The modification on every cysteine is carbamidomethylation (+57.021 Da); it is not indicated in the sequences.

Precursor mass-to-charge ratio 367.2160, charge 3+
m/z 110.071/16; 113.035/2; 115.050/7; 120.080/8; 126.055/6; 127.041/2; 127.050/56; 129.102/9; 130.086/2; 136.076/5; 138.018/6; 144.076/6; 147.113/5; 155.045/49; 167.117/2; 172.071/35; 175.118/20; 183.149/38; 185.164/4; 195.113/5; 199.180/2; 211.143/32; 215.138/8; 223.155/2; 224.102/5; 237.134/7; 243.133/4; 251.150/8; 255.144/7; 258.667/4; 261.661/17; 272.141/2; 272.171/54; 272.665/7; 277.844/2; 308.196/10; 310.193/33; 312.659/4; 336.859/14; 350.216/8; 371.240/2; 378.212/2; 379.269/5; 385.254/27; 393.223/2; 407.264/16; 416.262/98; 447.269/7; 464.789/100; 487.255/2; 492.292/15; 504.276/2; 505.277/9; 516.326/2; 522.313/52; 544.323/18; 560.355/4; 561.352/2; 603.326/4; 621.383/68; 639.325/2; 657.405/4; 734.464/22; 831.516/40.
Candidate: GNPPIVHIPR - almost certain, 99%
Molecular formula: C50H82N16O12; Precursor error: -3.3 ppm; Explained intensity: 79%; Bonds covered: 8 of 9; Organism: Homo sapiens
Assignments:
m/z 110.071/16 (imm. H); 113.035/2 (?); 115.050/7 (?); 120.080/8 (?); 126.055/6 (?); 127.041/2 (?); 127.050/56 (?); 129.102/9 (?); 130.086/2 (?); 136.076/5 (?); 138.018/6 (?); 144.076/6 (a2); 147.113/5 (?); 155.045/49 (b2-NH3); 167.117/2 (internal PP-CO); 172.071/35 (b2); 175.118/20 (y1); 183.149/38 (internal PI-CO); 185.164/4 (?); 195.113/5 (internal PP); 199.180/2 (?); 211.143/32 (internal PI); 215.138/8 (?); 223.155/2 (internal HI-CO); 224.102/5 (?); 237.134/7 (internal VH); 243.133/4 (?); 251.150/8 (internal HI); 255.144/7 (y2-NH3); 258.667/4 (?); 261.661/17 (y4 2+); 272.141/2 (?); 272.171/54 (y2); 272.665/7 (?); 277.844/2 (y7 3+); 308.196/10 (internal PPI); 310.193/33 (y8 3+); 312.659/4 (?); 336.859/14 (?); 350.216/8 (internal IVH); 371.240/2 (?); 378.212/2 (?); 379.269/5 (?); 385.254/27 (y3); 393.223/2 (?); 407.264/16 (internal PPIV); 416.262/98 (y7 2+); 447.269/7 (internal PIVH); 464.789/100 (y8 2+); 487.255/2 (?); 492.292/15 (?); 504.276/2 (?); 505.277/9 (?); 516.326/2 (?); 522.313/52 (y4); 544.323/18 (internal PPIVH); 560.355/4 (internal PIVHI); 561.352/2 (?); 603.326/4 (?); 621.383/68 (y5); 639.325/2 (?); 657.405/4 (internal PPIVHI); 734.464/22 (y6); 831.516/40 (y7).

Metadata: The sample was sourced from Homo sapiens. Dissociation method: HCD.